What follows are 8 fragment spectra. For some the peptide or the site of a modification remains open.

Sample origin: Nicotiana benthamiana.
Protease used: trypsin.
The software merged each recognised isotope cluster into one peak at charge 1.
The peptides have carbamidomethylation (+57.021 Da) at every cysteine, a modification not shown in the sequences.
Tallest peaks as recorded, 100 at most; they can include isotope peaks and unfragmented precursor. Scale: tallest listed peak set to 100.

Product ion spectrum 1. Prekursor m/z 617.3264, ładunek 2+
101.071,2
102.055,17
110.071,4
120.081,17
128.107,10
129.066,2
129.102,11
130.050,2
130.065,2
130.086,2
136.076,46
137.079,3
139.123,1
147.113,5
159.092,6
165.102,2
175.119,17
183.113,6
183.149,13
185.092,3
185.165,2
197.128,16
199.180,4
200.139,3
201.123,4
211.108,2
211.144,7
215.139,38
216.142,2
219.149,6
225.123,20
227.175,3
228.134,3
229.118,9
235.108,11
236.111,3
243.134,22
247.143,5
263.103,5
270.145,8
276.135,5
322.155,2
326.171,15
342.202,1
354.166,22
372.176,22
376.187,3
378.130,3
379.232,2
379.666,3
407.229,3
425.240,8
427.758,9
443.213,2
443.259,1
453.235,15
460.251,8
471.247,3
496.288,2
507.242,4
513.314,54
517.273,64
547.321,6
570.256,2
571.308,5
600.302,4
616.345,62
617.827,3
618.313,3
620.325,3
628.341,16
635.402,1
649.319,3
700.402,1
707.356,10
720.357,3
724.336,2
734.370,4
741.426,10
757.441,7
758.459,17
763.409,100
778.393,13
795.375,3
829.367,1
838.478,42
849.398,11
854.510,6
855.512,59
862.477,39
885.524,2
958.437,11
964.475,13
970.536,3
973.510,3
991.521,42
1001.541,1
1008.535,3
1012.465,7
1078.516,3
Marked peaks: 175.119 y1 +R, 460.251 y4 +GLD, 517.273 y5 +G, 763.409 y7 +FV, 862.477 y8 +V, 991.521 y9 +E, 243.134 b2 +EL, 372.176 b3 +E, 471.247 b4 +V, 973.510 y9-H2O, 225.123 b2-H2O, 354.166 b3-H2O, 453.235 b4-H2O, 600.302 b5-H2O, 102.055 a1, 215.139 a2, 201.123 EV-CO internal, 211.108 EV-H2O internal, 219.149 VF-CO internal, 228.134 GGL internal, 229.118 EV internal, 247.143 VF internal, 342.202 LEV internal, 376.187 EVF internal, 120.081 imm F, 216.142 a2 isotope
Proposed sequence: ELEVFVGGLDR
Probability correct: 0.95
Molecular formula: C55H88N14O18 | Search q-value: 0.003 | Order not shown by the fragments: E1-L2, F5-V6, G8-D10

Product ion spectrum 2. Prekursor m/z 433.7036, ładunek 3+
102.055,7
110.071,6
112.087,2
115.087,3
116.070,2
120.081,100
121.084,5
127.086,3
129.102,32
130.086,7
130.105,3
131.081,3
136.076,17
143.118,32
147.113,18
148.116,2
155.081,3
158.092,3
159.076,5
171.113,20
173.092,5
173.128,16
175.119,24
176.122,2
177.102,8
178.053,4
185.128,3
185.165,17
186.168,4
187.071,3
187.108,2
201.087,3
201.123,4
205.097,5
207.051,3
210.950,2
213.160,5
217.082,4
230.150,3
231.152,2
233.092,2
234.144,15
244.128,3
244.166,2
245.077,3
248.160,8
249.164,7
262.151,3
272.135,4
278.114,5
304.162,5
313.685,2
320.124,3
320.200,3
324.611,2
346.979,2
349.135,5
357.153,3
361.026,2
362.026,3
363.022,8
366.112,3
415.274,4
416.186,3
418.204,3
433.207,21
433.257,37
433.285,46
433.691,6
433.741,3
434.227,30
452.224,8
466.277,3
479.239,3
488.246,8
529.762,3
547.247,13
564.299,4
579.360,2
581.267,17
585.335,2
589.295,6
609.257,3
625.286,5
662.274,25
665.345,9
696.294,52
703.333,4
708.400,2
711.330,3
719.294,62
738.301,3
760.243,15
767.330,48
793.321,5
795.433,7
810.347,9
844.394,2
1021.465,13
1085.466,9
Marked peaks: no assignments
Proposed sequence: unidentified

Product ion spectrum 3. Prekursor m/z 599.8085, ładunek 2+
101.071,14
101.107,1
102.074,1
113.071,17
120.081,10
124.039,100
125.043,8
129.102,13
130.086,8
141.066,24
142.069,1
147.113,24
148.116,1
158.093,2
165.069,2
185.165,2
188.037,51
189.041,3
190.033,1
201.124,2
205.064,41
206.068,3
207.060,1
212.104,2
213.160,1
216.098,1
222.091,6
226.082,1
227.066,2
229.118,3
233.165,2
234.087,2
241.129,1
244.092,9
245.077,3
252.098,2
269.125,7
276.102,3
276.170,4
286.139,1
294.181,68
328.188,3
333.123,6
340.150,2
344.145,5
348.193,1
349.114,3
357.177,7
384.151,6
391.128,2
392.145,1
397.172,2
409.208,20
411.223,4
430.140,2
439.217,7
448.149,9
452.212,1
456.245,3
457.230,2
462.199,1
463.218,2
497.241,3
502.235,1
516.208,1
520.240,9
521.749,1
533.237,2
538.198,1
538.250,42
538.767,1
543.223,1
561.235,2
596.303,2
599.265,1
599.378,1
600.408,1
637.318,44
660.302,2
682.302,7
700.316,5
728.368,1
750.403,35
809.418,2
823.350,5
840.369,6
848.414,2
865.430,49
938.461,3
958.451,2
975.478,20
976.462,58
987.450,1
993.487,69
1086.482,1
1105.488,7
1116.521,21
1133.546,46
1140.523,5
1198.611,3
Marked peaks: no assignments
Proposed sequence: unknown

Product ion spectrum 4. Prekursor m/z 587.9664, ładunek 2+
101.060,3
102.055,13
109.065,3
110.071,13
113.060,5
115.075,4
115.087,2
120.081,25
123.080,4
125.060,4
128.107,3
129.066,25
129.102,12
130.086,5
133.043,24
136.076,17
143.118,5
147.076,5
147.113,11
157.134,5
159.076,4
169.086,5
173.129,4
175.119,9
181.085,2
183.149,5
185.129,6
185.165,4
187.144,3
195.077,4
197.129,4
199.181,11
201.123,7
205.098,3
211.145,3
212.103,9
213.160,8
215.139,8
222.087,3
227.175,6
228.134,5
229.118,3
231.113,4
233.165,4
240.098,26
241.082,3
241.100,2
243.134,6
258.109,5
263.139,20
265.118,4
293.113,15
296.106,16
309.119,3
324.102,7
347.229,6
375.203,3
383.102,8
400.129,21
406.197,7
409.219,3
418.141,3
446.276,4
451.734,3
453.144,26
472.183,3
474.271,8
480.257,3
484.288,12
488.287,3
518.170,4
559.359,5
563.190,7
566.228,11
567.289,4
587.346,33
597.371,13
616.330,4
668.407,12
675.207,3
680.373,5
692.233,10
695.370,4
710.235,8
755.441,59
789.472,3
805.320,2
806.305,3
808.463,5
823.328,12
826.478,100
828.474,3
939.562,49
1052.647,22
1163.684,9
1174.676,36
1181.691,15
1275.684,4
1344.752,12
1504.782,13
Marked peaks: no assignments
Proposed sequence: no confident match

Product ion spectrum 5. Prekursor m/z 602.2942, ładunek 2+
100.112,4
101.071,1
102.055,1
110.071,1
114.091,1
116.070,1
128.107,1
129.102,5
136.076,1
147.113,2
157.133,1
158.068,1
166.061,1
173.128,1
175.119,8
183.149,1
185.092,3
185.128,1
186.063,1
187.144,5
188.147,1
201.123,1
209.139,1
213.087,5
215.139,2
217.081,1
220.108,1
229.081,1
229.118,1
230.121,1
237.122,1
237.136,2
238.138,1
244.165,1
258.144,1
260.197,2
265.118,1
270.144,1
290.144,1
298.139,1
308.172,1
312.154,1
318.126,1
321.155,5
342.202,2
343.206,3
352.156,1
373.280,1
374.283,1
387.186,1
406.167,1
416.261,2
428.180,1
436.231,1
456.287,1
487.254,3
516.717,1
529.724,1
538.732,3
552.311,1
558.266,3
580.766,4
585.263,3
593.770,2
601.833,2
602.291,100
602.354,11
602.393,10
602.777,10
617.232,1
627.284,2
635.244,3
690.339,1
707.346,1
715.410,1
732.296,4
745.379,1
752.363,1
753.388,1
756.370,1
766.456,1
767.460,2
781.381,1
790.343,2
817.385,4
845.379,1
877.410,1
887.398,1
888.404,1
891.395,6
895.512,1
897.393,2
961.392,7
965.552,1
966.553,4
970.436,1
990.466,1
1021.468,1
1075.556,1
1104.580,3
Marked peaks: no assignments
Proposed sequence: none found

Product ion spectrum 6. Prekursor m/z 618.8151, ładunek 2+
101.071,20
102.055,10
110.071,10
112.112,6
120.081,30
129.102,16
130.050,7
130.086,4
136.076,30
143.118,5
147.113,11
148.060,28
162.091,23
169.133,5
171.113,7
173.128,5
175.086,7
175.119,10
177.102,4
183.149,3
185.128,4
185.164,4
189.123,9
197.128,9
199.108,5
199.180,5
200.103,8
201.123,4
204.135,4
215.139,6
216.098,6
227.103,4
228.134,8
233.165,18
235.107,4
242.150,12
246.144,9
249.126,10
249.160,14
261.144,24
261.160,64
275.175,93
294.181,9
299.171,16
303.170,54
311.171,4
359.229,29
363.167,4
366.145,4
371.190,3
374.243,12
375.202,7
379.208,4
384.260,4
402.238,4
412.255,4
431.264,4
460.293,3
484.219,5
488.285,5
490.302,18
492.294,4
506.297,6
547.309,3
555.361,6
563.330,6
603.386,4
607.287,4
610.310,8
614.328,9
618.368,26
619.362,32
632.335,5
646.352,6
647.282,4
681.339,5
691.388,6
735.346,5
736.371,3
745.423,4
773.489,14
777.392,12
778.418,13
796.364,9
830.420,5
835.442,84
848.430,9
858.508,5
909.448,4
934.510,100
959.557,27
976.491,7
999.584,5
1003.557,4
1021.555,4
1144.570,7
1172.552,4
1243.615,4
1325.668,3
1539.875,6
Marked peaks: no assignments
Proposed sequence: not identified

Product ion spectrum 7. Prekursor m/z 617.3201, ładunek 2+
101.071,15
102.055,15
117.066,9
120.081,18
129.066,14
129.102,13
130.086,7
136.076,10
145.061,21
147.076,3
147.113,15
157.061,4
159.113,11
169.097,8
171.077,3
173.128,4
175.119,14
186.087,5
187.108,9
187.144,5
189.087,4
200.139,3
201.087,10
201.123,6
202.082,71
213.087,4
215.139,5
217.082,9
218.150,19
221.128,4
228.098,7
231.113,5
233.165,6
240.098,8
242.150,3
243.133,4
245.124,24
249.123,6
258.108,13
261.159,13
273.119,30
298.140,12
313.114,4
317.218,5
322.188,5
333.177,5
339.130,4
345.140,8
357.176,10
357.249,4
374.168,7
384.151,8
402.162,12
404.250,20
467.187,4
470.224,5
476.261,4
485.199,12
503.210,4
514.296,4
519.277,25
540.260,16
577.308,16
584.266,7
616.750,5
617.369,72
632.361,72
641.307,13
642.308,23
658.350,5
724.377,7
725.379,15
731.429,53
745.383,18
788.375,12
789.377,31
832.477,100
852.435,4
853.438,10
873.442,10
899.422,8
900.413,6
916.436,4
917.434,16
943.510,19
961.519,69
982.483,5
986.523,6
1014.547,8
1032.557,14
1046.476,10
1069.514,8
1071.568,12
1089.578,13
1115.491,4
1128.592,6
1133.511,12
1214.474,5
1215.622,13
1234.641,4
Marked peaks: 175.119 y1 +R, 731.429 y5, 832.477 y6 +T, 201.087 b2 +EA, 402.162 b4 +SN, 503.210 b5 +T, 873.442 b8 +LRT, 384.151 b4-H2O, 485.199 b5-H2O, 102.055 a1, 374.168 a4
Proposed sequence: EASNTLRTWR
Probability correct: 0.35
Other contenders: another sequence or form, 0.65

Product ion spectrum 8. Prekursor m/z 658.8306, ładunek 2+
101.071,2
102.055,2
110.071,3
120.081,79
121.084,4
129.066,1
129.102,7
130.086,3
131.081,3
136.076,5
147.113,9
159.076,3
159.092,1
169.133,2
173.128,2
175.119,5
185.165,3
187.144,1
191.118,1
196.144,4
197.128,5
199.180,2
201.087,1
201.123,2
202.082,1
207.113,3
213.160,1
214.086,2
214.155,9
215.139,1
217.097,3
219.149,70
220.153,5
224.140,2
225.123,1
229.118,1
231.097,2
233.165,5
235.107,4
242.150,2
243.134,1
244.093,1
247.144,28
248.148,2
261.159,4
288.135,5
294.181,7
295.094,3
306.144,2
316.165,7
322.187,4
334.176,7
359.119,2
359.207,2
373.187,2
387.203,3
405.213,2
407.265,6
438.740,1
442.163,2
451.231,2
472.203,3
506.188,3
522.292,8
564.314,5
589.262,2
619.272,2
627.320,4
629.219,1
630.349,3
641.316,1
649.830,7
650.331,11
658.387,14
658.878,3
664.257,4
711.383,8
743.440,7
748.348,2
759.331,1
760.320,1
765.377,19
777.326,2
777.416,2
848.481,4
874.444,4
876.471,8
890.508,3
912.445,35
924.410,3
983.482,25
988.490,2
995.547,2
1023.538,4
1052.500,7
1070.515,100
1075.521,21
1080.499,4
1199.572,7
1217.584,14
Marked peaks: 147.113 y1 +K, 294.181 y2 +F, 407.265 y3 +L, 522.292 y4 +D, 765.377 y6 +NE, 912.445 y7 +F, 983.482 y8 +A, 1070.515 y9 +S, 1217.584 y10 +F, 247.144 b2 +VF, 334.176 b3 +S, 405.213 b4 +A, 129.102 y1-H2O, 130.086 y1-NH3, 748.348 y6-NH3, 1052.500 y9-H2O, 1199.572 y10-H2O, 316.165 b3-H2O, 387.203 b4-H2O, 219.149 a2, 649.830 precursor-H2O++, 131.081 SA-CO internal, 159.076 SA internal, 201.123 DL-CO internal, 207.113 FS-CO internal, 217.097 FS-H2O internal, 229.118 DL internal, 233.165 LF-CO internal, 235.107 FS internal, 244.093 NE internal, 261.159 LF internal, 288.135 FSA-H2O internal, 306.144 FSA internal, 359.119 NED internal, 472.203 NEDL internal, 506.188 FNED internal, 102.055 imm E, 120.081 imm F, 121.084 imm F isotope, 220.153 a2 isotope, 248.148 b2 isotope
Proposed sequence: VFSAFNEDLFK
Probability correct: 0.99
Molecular formula: C63H89N13O18 | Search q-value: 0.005 | Order not shown by the fragments: N6-E7